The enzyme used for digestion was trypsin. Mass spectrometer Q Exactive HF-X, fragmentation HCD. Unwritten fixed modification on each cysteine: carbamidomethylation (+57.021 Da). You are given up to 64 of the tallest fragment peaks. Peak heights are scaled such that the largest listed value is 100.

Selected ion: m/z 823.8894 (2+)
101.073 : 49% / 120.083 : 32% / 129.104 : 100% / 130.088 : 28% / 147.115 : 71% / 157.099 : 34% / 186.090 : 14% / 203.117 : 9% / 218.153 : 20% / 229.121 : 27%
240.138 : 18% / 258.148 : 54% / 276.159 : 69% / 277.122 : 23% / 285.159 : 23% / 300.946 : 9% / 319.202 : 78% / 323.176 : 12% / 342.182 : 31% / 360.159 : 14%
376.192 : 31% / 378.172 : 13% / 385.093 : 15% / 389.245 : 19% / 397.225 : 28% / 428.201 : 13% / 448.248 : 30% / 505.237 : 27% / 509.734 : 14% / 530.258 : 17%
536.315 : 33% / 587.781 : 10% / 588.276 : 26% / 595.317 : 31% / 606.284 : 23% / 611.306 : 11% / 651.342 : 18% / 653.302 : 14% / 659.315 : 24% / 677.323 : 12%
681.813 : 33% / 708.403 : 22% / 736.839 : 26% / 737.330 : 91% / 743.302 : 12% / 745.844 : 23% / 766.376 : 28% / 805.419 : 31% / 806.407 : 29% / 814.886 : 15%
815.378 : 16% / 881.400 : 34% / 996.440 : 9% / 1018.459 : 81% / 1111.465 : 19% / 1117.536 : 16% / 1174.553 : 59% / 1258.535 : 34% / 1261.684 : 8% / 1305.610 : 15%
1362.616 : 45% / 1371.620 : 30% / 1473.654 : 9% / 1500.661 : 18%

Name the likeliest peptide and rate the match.
1. GVQGMGVHDDDFIEK	0.99

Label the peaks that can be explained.
129.10 a2, 737.33 y13-17(2+), 1018.46 y8, 147.12 y1, 276.16 y2, 1174.55 y10, 258.15 y2-18, 101.07 immonium Q, 1362.62 y12, 1258.54 b12, 881.40 b9, 157.10 b2, 681.81 y12(2+), 536.32 y4, 120.08 immonium F, 376.19 int. DFI, 342.18 b4, 1371.62 b13, 766.38 b8, 130.09 y1-17, 505.24 int. DFIE, 736.84 y13-18(2+), 285.16 b3, 745.84 y13(2+), 389.25 y3, 1111.47 b11, 1500.66 b14, 651.34 y5, 815.38 precursor-17(2+), 1117.54 y9, 814.89 precursor-18(2+), 653.30 y11(2+), 186.09 int. QG, 509.73 y8(2+), 611.31 b7-18, 587.78 y10(2+), 1473.65 y13-17, 996.44 b10

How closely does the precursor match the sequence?
The m/z should be 823.8776 in theory, so the error is +14.3 ppm.